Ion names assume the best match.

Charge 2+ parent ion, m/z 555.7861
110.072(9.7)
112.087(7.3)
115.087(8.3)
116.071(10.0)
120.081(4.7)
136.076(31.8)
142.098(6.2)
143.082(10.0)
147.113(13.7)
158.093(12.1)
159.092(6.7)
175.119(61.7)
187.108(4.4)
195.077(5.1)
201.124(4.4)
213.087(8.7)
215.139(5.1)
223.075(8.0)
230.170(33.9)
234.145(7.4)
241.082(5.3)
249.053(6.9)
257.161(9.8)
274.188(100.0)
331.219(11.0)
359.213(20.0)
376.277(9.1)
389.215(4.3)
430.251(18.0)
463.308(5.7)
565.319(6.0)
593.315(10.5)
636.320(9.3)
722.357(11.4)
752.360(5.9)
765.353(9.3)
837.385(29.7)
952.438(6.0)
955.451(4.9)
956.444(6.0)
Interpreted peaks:
m/z 175.12: y1 +R
m/z 274.19: y2 +V
m/z 389.22: y3 +D
m/z 752.36: y6 +AYE
m/z 359.21: b1 +(+229.16)-E
m/z 430.25: b2 +A
m/z 593.32: b3 +Y
m/z 722.36: b4 +E
m/z 837.39: b5 +D
m/z 158.09: y1-17
m/z 257.16: y2-17
m/z 331.22: a1
m/z 565.32: a3
m/z 112.09: imm(R-17)
m/z 136.08: imm(Y)
m/z 230.17: tag ion
Sequences that fit:
  (+229.16)-EAYEDVR - near certain, 99%
Mods: a TMT 6/10/11-plex tag on the N-terminus | Calculated mass: 1109.5556 Da | Intensity explained: 68% | Backbone bonds with an ion: 6 of 6 | Measured neutral mass: 1109.558 Da

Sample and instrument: Sample organism: Drosophila melanogaster. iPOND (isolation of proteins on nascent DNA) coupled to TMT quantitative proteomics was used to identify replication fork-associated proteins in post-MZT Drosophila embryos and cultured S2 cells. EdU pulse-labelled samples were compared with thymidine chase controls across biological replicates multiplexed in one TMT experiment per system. The sample: extract: iPOND streptavidin pull-down of EdU-labelled nascent chromatin; multiplexed conditions: EdU pulse and thymidine chase replicates. Proteins were cut into peptides with trypsin. The data were collected using HCD fragmentation.